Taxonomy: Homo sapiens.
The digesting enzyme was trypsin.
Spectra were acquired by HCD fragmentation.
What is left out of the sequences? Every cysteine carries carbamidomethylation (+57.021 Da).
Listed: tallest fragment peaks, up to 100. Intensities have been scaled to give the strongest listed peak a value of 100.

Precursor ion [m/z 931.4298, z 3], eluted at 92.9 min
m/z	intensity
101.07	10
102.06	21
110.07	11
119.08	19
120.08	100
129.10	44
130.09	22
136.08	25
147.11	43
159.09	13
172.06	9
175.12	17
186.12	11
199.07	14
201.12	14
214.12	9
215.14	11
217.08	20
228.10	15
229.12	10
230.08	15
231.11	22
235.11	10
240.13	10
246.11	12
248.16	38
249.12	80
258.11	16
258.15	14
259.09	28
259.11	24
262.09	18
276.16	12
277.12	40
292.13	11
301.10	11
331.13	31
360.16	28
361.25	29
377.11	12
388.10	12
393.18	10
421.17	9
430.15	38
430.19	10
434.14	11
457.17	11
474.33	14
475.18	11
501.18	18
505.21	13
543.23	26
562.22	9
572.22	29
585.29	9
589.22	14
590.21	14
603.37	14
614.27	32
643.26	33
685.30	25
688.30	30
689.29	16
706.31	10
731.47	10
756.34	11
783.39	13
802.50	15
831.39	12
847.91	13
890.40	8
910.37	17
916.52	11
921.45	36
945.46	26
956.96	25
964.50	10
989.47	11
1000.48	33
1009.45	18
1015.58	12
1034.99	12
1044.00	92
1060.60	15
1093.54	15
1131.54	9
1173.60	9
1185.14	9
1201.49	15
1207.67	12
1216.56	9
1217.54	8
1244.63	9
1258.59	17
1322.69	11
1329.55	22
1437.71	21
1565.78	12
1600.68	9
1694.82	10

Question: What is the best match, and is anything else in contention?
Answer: EFTDNVSSAFEQDDFEEAKEILTK
Certainty: very high

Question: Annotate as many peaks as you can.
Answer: 101.07 Imm-Q; 102.06 a1; 120.08 Imm-F; 129.10 y1-H2O; 130.09 y1-NH3; 147.11 y1; 186.12 internal NV-CO; 199.07 internal TD-H2O; 214.12 internal NV; 215.14 internal LT; 217.08 internal TD; 228.10 internal SSA-H2O; 230.08 internal DN; 240.13 internal KE-H2O; 246.11 internal SSA; 248.16 y2; 249.12 a2; 258.11 internal EQ; 258.15 internal KE; 259.09 internal EE; 259.11 b2-H2O; 277.12 b2; 331.13 internal TDN; 360.16 b3-H2O; 361.25 y3; 393.18 internal SSAF; 430.19 internal TDNV; 474.33 y4; 475.18 b4-H2O; 589.22 b5-H2O; 590.21 b5-NH3; 603.37 y5; 688.30 b6-H2O; 689.29 b6-NH3; 706.31 b6; 731.47 y6; 783.39 y13(2+); 802.50 y7; 847.91 y14(2+); 921.45 y15(2+); 956.96 y16(2+); 1000.48 y17(2+); 1034.99 y18-H2O(2+); 1044.00 y18(2+); 1060.60 y9; 1093.54 y19(2+); 1207.67 y10; 1258.59 y22(2+); 1322.69 y11; 1437.71 y12; 1565.78 y13; 1694.82 y14

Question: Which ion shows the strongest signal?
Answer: For m/z 120.08, the assignment is Imm-F: the immonium ion of phenylalanine.

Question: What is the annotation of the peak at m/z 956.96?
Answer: The signal at m/z 956.96 corresponds to y16(2+), namely the last 16 residues (AFEQDDFEEAKEILTK), charge 2+.

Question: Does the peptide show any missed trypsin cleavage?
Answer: 1, located after K19.